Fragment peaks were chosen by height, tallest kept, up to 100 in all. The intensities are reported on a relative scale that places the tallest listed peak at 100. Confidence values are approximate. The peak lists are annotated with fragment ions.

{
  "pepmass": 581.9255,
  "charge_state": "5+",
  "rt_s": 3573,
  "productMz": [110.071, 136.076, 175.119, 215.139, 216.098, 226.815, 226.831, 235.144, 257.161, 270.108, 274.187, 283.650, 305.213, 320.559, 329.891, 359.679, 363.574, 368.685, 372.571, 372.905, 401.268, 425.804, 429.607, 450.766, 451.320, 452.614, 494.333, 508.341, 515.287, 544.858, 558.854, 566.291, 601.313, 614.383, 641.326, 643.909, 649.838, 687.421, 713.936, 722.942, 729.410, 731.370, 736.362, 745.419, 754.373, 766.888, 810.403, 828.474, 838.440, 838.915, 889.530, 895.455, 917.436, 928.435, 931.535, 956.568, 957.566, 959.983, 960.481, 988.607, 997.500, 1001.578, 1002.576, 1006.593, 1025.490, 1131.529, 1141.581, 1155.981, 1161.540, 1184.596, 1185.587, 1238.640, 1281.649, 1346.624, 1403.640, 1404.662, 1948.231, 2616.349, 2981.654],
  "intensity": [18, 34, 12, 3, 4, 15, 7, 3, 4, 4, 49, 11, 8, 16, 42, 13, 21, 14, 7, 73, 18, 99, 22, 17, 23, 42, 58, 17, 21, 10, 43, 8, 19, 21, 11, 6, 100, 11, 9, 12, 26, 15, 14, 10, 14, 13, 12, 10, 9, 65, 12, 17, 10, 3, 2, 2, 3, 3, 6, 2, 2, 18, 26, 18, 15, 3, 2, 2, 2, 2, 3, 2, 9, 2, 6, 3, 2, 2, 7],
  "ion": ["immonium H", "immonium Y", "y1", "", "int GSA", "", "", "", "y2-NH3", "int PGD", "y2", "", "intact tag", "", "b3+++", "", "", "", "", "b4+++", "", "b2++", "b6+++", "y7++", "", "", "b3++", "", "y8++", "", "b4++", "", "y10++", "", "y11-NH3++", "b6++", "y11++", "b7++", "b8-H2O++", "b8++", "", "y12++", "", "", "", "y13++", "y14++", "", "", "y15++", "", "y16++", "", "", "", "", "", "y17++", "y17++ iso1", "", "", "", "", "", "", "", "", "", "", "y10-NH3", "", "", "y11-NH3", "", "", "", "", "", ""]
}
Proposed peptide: [TMTpro]-IK[TMTpro]HEIGSAYPGDEVREIEVR
How sure: confident, 99%
Modifications: a TMTpro tag on the N-terminus and a TMTpro tag on K2; Precursor error: -1.5 ppm; Cleavages seen: 13 of 19; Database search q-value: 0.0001; Measured neutral mass: 2904.591 Da; Stretches of unproven order: I1-K2, G11-D12, V14-E18
Looks chimeric with: [TMTpro]-NM[Oxidation]STYVDYK[TMTpro] (3+, m/z 582.31): 451.320 is y1, 566.291 is b2, 614.383 is y2, 729.410 is y3, 754.373 is b4, 828.474 is y4, 917.436 is b5, 1131.529 is b7

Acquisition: Proteolysis: trypsin. Acquisition was done on Orbitrap Fusion Lumos.